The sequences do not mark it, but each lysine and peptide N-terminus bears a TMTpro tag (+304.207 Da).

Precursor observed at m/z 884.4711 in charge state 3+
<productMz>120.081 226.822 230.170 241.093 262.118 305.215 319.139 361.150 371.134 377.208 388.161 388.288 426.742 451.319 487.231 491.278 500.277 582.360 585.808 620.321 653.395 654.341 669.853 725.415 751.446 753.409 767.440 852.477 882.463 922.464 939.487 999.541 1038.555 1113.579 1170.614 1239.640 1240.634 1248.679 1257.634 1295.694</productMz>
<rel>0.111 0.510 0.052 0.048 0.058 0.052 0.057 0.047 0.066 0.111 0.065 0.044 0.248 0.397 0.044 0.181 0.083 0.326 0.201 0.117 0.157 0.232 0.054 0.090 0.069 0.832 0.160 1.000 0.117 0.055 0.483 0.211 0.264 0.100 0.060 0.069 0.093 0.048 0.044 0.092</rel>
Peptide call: ADYVVFNGSVGSLVGDNAMK - 0.99
Modified residues: only the fixed ones | Elemental formula: C105[13C]14H189N25[15N]4O36S | Error: -0.3 ppm | Cleavages seen: 16 of 19 | Protein's organism: Bdellovibrio bacteriovorus | Observed mass: 2650.391 Da | Stretches of unproven order: A1-D2, G11-L13
Annotation:
mz,ion
120.081,immonium F
262.118,internal FN
305.215,intact tag
319.139,internal FNG
451.319,y1
491.278,b2
582.360,y2
653.395,y3
654.341,b3
725.415,a4
753.409,b4
767.440,y4
852.477,b5
882.463,y5
922.464,y6-NH3
939.487,y6
999.541,b6
1038.555,y7
1113.579,b7
1170.614,b8
1239.640,b9-H2O
1240.634,b9-H2O M+1
1257.634,b9
1295.694,y10

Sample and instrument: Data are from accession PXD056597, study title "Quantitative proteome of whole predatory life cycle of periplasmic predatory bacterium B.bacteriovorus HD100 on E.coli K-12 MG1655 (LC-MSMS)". The biological material was derived from Bdellovibrio bacteriovorus HD100. The sample: strain: HD100 and K-12 MG1655; material: cell pellet; genotype: wild type; medium: Ca/HEPES buffer. The sample was digested using trypsin. Source instrument: Orbitrap Fusion Lumos.